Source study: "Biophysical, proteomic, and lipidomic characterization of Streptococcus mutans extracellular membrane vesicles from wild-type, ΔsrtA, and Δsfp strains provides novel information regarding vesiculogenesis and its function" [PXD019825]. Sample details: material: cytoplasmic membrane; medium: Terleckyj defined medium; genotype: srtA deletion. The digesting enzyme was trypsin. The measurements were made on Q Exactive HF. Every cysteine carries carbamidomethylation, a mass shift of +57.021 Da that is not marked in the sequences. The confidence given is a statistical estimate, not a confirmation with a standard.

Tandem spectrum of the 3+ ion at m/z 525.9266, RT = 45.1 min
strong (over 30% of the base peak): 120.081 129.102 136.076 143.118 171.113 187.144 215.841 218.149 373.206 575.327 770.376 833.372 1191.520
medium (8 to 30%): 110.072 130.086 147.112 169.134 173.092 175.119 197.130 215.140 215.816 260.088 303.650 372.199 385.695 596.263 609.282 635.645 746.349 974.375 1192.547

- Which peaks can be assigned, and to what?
  147.112 -> y1 +K; 218.149 -> y2 +A; 609.282 -> y5 +FED; 746.349 -> y6 +H; 833.372 -> y7 +S; 1191.520 -> y11; 596.263 -> y11^2; 171.113 -> b2 +VA; 129.102 -> y1-18; 130.086 -> y1-17; 143.118 -> a2; 173.092 -> int. AT; 187.144 -> int. TI-28; 215.140 -> int. TI; 260.088 -> int. SGD; 373.206 -> int. ATIS; 110.072 -> immonium H; 120.081 -> immonium F

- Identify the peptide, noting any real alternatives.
  * VATISGDVSHFEDAK | 99%

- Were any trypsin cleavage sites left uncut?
  No, none.

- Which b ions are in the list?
  b2.

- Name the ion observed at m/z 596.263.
  The peak at m/z 596.263 comes from y11^2, that is, the last 11 residues (SGDVSHFEDAK), charge 2+.

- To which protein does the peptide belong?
  3-oxoacyl-[acyl-carrier-protein] reductase (fabG, A0AAX1K2C8), residues 55 to 69.